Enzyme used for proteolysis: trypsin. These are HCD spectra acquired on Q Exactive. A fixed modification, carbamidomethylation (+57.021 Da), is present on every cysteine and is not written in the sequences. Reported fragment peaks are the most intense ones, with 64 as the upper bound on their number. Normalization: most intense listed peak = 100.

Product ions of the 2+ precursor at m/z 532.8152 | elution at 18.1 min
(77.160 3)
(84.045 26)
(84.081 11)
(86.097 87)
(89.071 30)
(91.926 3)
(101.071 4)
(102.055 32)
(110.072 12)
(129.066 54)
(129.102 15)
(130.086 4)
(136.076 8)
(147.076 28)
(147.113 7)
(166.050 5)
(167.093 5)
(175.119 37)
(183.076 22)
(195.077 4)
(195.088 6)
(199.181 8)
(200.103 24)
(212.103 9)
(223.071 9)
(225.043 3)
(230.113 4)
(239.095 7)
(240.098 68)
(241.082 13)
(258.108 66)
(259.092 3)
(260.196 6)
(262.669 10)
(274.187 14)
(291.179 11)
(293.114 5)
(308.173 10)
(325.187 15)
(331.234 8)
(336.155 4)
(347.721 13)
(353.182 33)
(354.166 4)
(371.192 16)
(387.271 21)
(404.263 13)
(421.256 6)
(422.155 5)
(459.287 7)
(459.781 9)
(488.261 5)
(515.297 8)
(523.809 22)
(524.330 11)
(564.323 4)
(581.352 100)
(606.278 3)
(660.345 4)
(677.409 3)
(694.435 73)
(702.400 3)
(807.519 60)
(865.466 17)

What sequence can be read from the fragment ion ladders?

The precursor sits at m/z 532.8152 with charge 2+, so the neutral mass is 1063.616 Da.

y ions in order from the C-terminus, measured from water plus a proton (19.018):
y1 175.119: +156.101 = R
y2 274.187: +99.068 = V
y3 387.271: +113.084 = L/I
y4 524.330: +137.059 = H
y5 581.352: +57.022 = G
y6 694.435: +113.083 = L/I
y7 807.519: +113.084 = L/I
Final y -> MH+: 257.10 = a gap that could be A + W, or E + Q

Beginning at a proton (1.007), read the b ions from the N-terminus:
b2 258.108: +257.101 = a gap that could be A + W, or C(+57.02) + P, or E + Q
b3 371.192: +113.084 = L/I

These singly charged ions give only part of the sequence: [257.101]LLGHLVR. L stands for leucine or isoleucine, which have the same mass.

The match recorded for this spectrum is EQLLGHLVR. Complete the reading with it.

257.101 Da is EQ, whose residues add up to 257.101.
The whole peptide comes to 1063.614 Da, against 1063.616 measured.

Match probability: 0.99
Marked peaks:
m/z 84.045: immonium E-H2O
m/z 86.097: immonium L/I
m/z 101.071: immonium Q
m/z 102.055: a1
m/z 110.072: immonium H
m/z 167.093: int GH-CO
m/z 175.119: y1
m/z 195.088: int GH
m/z 230.113: a2
m/z 240.098: b2-H2O
m/z 241.082: b2-NH3
m/z 258.108: b2
m/z 262.669: y4++
m/z 274.187: y2
m/z 291.179: y5++
m/z 308.173: int LGH
m/z 347.721: y6++
m/z 353.182: b3-H2O
m/z 354.166: b3-NH3
m/z 371.192: b3
m/z 387.271: y3
m/z 404.263: y7++
m/z 421.256: int LLGH
m/z 459.781: y8-NH3++
m/z 523.809: precursor-H2O++
m/z 524.330: y4
m/z 564.323: y5-NH3
m/z 581.352: y5
m/z 660.345: b6-H2O
m/z 677.409: y6-NH3
m/z 694.435: y6
m/z 807.519: y7